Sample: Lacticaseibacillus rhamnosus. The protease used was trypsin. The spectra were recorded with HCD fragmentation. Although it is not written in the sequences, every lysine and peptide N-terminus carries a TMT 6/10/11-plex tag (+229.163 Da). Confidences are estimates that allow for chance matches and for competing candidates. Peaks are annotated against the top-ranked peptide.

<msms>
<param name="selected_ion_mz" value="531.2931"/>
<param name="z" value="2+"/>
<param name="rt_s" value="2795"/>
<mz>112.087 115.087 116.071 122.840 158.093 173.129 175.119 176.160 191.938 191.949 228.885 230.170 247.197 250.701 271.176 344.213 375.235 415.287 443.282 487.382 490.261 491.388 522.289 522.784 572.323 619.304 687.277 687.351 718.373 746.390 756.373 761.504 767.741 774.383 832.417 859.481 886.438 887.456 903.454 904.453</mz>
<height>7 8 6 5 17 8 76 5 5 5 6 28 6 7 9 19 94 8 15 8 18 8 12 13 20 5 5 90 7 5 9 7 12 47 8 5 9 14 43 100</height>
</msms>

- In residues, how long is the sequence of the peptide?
  7 residues in total.

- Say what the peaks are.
  175.119 -> y1 +R; 375.235 -> y3 +SL; 490.261 -> y4 +D; 619.304 -> y5 +E; 718.373 -> y6 +V; 344.213 -> b1 +N; 443.282 -> b2 +V; 572.323 -> b3 +E; 687.351 -> b4 +D; 774.383 -> b5 +S; 158.093 -> y1-NH3; 271.176 -> y2-NH3; 756.373 -> b5-H2O; 415.287 -> a2; 746.390 -> a5; 522.289 -> parent-H2O^2; 522.784 -> parent-NH3^2; 112.087 -> Imm-R-NH3; 230.170 -> cleaved tag

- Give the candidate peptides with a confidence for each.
  1. NVEDSLR (high, 99%)

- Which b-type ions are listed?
  b1, b2, b3, b4 and b5.

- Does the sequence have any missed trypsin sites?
  Zero missed sites.

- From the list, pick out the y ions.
  y1, y3, y4, y5 and y6.

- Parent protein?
  Phosphate transport system permease protein PstA (pstA, A0A0D6UBL0), residues 151 to 157.